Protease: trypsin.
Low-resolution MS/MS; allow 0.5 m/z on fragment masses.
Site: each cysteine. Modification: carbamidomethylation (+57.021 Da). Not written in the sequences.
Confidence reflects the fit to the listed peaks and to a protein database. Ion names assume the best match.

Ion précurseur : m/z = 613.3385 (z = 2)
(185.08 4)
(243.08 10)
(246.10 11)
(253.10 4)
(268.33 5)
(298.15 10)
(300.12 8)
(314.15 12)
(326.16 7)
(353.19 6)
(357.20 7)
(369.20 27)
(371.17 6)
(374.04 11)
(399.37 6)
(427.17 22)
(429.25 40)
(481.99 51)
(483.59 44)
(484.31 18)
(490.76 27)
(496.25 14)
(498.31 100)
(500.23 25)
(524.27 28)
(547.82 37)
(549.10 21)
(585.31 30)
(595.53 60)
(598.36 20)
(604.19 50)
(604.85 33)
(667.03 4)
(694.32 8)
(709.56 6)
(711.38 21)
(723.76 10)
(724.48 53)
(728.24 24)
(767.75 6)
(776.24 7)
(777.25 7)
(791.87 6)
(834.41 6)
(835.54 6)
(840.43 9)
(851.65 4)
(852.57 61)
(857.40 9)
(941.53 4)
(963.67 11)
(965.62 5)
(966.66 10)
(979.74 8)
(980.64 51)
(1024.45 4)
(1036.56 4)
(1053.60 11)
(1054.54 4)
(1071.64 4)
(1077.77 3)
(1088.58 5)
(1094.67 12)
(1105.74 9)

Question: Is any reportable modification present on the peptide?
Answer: Yes, the peptide is modified: a heavy SILAC label on K10.

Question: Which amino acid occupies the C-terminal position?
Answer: Lysine (K)

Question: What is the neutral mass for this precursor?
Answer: 1224.662 Da, found by subtracting 1.00728 from the m/z and multiplying the difference by 2.

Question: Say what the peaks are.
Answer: y(4) (498.31), y(7) (852.57), y(6) (724.48), y(8) (980.64), y(8)-18^2 (481.99), parent-18^2 (604.19), y(9)^2 (547.82), y(3) (369.20), y(8)^2 (490.76), b(6) (728.24), b(6)-17 (711.38), b(5)-17 (598.36), b(4)-18 (484.31), y(9) (1094.67), b(2) (246.10), b(3) (374.04), b(9)-18 (1053.60), y(8)-17 (963.67), b(7)-17 (840.43), b(7) (857.40), b(3)-17 (357.20), y(2) (268.33), b(8)-17 (941.53), b(9) (1071.64)

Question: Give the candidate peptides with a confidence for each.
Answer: MNQQLIETLK[Label:13C(6)15N(2)], probability 99%

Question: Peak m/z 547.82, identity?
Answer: Peak at m/z 547.82, assigned y(9)^2: the last 9 residues (NQQLIETLK), charge 2+.

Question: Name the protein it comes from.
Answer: Peptidase M20 dimerisation domain-containing protein (NWMN_0047, A0A0H3K5J0), residues 4 to 13.